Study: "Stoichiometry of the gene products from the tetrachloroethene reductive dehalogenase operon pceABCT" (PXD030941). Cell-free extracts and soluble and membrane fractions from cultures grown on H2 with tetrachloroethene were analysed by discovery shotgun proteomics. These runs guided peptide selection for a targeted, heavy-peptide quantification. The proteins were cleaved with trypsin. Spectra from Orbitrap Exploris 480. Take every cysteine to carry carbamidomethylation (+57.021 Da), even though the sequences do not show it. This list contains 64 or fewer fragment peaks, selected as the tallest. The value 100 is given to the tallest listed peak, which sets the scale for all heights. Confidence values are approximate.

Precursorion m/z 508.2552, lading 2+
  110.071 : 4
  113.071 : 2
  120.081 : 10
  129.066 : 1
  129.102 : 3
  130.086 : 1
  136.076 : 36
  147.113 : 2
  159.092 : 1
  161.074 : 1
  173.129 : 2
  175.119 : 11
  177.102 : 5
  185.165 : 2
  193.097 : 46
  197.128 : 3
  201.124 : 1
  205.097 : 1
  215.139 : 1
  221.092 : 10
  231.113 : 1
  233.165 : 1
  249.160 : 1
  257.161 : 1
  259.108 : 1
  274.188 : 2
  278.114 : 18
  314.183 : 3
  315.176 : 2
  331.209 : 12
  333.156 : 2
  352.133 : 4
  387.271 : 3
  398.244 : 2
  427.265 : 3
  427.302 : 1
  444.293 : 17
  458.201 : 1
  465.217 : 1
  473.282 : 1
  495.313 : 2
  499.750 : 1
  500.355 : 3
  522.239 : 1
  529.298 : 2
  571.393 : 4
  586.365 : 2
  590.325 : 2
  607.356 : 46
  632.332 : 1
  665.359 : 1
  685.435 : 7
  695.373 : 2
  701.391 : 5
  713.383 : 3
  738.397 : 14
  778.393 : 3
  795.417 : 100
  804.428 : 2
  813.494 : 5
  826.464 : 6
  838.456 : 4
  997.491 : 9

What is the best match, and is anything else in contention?
GYGMYLGVR
Certainty: 99%

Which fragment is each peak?
175.119 → y1
274.188 → y2
331.209 → y3
444.293 → y4
607.356 → y5
738.397 → y6
795.417 → y7
221.092 → b2
278.114 → b3
257.161 → y2-NH3
314.183 → y3-NH3
427.265 → y4-NH3
590.325 → y5-NH3
778.393 → y7-NH3
193.097 → a2
352.133 → YGM internal
465.217 → GMYL internal
136.076 → Y immonium

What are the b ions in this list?
b2 and b3.

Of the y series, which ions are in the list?
y1, y2, y3, y4, y5, y6 and y7.